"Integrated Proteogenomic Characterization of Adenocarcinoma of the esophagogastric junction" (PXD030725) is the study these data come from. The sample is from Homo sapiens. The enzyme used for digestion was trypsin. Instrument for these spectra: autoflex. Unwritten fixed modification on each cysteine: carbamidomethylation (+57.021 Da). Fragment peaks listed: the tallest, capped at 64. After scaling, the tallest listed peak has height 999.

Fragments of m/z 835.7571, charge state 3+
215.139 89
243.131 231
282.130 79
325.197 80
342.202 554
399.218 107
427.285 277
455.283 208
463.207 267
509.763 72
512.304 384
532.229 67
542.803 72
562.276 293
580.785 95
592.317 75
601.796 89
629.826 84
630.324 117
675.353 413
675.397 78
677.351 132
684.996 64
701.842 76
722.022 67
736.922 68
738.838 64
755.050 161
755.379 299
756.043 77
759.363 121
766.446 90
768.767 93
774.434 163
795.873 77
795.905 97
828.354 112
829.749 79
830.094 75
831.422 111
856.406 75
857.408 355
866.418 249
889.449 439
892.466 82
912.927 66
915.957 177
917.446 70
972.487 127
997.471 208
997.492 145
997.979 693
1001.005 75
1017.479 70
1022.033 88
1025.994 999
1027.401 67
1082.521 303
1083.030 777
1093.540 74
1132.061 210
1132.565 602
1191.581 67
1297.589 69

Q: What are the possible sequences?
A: LEVLGPGQAHGAQGSDVDVLVCQR, 99%

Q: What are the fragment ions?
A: 463.21 y(3), 562.28 y(4), 675.35 y(5), 774.43 y(6), 889.45 y(7), 856.41 y(16)^2, 997.47 y(19)^2, 1025.99 y(20)^2, 1082.52 y(21)^2, 722.02 y(21)^3, 1132.06 y(22)^2, 243.13 b(2), 342.20 b(3), 455.28 b(4), 512.30 b(5), 629.83 b(13)^2, 701.84 b(15)^2, 759.36 b(16)^2, 866.42 b(18)^2, 915.96 b(19)^2, 972.49 b(20)^2, 1022.03 b(21)^2, 1017.48 y(20)-NH3^2, 857.41 b(18)-H2O^2, 1093.54 b(22)-NH3^2, 215.14 a(2), 427.29 a(4), 829.75 parent-H2O^3, 399.22 internal EVLG, 630.32 b(13)^2+i